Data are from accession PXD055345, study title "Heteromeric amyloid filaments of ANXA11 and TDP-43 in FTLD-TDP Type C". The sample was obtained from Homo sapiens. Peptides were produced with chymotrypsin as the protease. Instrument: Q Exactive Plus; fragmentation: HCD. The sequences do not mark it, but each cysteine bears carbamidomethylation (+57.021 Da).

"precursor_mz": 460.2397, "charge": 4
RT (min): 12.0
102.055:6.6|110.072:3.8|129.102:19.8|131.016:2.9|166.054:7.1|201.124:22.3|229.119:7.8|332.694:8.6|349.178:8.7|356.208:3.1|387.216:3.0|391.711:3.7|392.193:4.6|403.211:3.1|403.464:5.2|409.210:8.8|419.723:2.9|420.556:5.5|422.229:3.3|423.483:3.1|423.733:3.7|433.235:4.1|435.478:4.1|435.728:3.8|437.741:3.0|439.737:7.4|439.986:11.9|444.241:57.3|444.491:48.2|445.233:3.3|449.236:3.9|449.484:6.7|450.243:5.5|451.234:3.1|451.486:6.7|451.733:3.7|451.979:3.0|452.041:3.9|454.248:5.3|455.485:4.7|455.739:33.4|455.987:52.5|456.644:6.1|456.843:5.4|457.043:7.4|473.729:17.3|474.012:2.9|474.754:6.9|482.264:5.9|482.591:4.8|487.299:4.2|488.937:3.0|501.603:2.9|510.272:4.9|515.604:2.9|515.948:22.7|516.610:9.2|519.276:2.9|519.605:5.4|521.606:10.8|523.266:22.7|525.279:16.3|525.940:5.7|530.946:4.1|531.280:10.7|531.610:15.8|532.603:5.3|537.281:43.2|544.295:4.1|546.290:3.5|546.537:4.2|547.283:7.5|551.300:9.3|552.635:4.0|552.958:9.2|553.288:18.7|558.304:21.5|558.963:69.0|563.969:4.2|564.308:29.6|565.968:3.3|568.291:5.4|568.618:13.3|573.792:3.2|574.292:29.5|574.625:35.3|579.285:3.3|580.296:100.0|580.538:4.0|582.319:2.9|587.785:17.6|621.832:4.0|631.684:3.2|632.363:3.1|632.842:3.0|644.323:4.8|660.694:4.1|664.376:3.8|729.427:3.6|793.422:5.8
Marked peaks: 166.054 = y1 +M[+15.9949] | 450.243 = y3 +RK | 551.300 = y4 +T | 664.376 = y5 +L | 332.694 = y5++ | 793.422 = y6 +E | 537.281 = y12+++ | 403.211 = y12++++ | 580.296 = y13+++ +E | 229.119 = b2 +VE | 523.266 = b8++ | 349.178 = b8+++ | 587.785 = b9++ +E | 392.193 = b9+++ | 644.323 = b10++ +L | 515.604 = b12+++ +TR | 558.304 = b13+++ +K | 487.299 = y4-CH4SO | 729.427 = y6-CH4SO | 201.124 = a2 | 444.241 = precursor-CH4SO++++ | 455.739 = precursor-H2O++++ | 455.987 = precursor-NH3++++ | 102.055 = imm(E) | 403.464 = y12++++ iso1 | 444.491 = precursor-CH4SO++++ iso1
Peptide candidates: {"VETKRRCDELTRKM[+15.9949]": "very high"}
Mods: oxidation on M14
Observed mass: 1836.930 Da
Peptide ends: one end was not made by the enzyme
Residues whose order the peaks leave open: T3-D8